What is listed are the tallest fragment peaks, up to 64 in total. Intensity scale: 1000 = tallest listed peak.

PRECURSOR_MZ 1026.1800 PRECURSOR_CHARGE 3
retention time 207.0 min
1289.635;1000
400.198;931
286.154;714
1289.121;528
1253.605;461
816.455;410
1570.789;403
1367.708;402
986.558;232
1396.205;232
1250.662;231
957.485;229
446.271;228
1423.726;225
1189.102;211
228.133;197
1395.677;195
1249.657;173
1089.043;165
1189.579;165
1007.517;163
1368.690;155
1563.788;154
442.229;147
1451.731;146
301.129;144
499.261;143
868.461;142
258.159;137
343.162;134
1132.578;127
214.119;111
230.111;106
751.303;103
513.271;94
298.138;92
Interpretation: VWNVAENSYVETLFGHQDAVAALDALSR selected as M+1
Confidence: 0.90
Modified residues: none; Elemental formula: C137H207N37O44; Source protein: U3 small nucleolar RNA-interacting protein 2 (RRP9, O43818); Taxon: Homo sapiens
Ion assignments: int(NV) at 214.12, a2 at 258.16, b2 at 286.15, int(WN) at 301.13, b3 at 400.20, y4 at 446.27, b4 at 499.26, y8 at 816.46, y18^2 at 957.49, y10 at 986.56, y22^2 at 1189.10, y23^2 at 1253.61, y24^2 at 1289.12, y26^2 at 1395.68, y14 at 1423.73, y15 at 1570.79

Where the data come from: Organism(s): Homo sapiens. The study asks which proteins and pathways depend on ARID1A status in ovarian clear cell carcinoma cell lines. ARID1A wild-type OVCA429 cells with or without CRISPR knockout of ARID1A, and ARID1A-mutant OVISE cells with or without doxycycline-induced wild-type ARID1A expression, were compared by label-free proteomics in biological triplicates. Recorded for this sample: material: cultured cells; medium: RPMI 1640 with 10% fetal calf serum. Cleavage enzyme: trypsin. Fragmentation by HCD.